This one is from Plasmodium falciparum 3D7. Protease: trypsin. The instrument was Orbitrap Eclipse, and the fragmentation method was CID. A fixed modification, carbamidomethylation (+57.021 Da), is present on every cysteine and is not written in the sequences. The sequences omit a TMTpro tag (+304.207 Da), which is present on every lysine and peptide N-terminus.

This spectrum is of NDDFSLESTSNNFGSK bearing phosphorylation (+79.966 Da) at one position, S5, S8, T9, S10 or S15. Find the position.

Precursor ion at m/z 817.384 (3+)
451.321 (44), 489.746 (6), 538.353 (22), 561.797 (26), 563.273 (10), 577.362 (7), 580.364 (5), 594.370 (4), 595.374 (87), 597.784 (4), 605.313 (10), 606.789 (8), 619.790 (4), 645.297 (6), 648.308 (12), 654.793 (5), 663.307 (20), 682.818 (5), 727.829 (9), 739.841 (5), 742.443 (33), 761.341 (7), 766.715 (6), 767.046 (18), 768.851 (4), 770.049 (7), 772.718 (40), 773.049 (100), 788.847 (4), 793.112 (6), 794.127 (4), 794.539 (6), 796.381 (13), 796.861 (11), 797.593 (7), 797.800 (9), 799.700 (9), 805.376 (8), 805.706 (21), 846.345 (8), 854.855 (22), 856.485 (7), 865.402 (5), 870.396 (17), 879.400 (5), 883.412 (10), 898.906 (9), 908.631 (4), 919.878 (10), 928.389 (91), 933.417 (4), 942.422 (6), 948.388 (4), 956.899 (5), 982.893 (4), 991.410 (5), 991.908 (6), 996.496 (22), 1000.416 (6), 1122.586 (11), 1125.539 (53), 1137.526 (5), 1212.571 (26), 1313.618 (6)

The evidence from y7 at 1137.526 and b9 at 1313.618 fits S10 and not T9. A modification at S10 accounts for y7 at 1137.526, b8 at 1212.571 and b9 at 1313.618, whereas one at S8 does not. Checked against b6 at 996.496, b7 at 1125.539 and b8 at 1212.571: S10 fits, no fit for S5. S10 bears the modification, and the peptide is NDDFSLESTS(ph)NNFGSK.

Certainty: probable, 95%
Fragment assignments: 451.321 = y1 | 538.353 = y2 | 577.362 = y3-H2O | 595.374 = y3 | 619.790 = y8^2+ | 654.793 = y9-NH3^2+ | 663.307 = y9^2+ | 727.829 = y10^2+ | 742.443 = y4 | 796.381 = b4 | 856.485 = y5 | 865.402 = b5-H2O | 883.412 = b5 | 996.496 = b6 | 1125.539 = b7 | 1137.526 = y7 | 1212.571 = b8 | 1313.618 = b9